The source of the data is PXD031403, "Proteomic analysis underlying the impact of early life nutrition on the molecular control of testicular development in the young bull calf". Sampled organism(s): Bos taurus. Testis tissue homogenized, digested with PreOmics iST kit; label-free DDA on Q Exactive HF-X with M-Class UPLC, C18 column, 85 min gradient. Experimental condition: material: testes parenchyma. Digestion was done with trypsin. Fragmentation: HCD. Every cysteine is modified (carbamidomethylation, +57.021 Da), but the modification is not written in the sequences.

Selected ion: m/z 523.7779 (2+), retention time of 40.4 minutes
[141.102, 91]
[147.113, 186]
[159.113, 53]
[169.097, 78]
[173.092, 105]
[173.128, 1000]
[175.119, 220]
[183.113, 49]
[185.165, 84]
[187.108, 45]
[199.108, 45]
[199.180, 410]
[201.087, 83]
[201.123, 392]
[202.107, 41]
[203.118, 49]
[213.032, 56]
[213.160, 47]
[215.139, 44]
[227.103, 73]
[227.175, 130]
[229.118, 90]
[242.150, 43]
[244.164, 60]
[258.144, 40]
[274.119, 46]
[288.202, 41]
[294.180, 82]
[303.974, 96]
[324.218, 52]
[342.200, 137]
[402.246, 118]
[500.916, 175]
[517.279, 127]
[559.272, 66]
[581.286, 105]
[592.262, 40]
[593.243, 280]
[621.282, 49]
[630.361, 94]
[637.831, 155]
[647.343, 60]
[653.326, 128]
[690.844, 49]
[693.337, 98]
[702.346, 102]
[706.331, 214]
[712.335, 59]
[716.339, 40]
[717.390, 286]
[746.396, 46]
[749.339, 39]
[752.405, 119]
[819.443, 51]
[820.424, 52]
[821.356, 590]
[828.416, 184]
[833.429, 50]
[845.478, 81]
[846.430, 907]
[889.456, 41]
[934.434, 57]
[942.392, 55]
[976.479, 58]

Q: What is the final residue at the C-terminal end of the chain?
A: Arginine, i.e. R.

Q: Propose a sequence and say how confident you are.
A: TVESIDNLR, 99%

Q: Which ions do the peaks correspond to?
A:
a2	173.128
y7	846.430
b2	201.123
y6	717.390
y1	175.119
y7-H2O	828.416
y4	517.279
y3	402.246
y5	630.361
b2-H2O	183.113
y2	288.202

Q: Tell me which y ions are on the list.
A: y1, y2, y3, y4, y5, y6 and y7.

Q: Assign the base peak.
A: At m/z 173.128 the ion is a2, which denotes the first 2 residues (TV), charge 1+, minus CO.

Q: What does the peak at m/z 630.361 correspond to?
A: m/z 630.361 = y5; the last 5 residues (IDNLR), charge 1+.

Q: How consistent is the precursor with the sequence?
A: The calculated m/z is 523.7775, so the error is +0.8 ppm.